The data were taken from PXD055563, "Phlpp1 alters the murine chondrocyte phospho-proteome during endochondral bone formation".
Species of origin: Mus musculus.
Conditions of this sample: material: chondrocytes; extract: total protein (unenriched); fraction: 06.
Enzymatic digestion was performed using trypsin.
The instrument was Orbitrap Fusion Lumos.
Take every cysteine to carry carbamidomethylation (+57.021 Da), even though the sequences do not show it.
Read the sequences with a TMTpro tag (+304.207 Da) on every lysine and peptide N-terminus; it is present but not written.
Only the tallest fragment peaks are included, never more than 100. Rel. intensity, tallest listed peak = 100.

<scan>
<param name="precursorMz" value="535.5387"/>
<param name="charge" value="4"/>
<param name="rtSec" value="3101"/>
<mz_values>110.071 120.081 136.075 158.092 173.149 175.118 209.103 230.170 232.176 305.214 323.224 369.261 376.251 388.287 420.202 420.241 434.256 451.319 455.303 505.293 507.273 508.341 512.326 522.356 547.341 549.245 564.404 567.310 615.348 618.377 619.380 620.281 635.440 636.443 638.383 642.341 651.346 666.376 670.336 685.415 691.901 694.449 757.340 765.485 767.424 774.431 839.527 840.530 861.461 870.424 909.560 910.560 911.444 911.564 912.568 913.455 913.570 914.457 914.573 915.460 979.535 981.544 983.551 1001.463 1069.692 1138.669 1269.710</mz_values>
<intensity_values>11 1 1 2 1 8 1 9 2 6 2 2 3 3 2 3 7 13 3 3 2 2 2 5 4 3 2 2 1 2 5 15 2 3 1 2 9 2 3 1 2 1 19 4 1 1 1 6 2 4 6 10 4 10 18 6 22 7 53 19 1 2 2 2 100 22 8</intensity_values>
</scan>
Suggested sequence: KTANDMIHAENMR (almost certain)
Mods: only the fixed ones
Molecular formula: C77[13C]14H153N23[15N]4O27S2
Calculated monoisotopic mass: 2138.1222 Da
Mass error: +1.6 ppm
Cleavages seen: 10 of 12
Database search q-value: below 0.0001
Precursor neutral mass: 2138.126 Da
Labelled peaks: y1 = 175.118, y3 = 420.202, y4 = 549.245, y5 = 620.281, y6 = 757.340, y7 = 870.424, y8 = 1001.463, b1++ = 369.261, b3++ = 455.303, b4++ = 512.326, b5 = 1138.669, b6 = 1269.710, b7++ = 691.901, y1-NH3 = 158.092, imm(H) = 110.071, whole tag = 305.214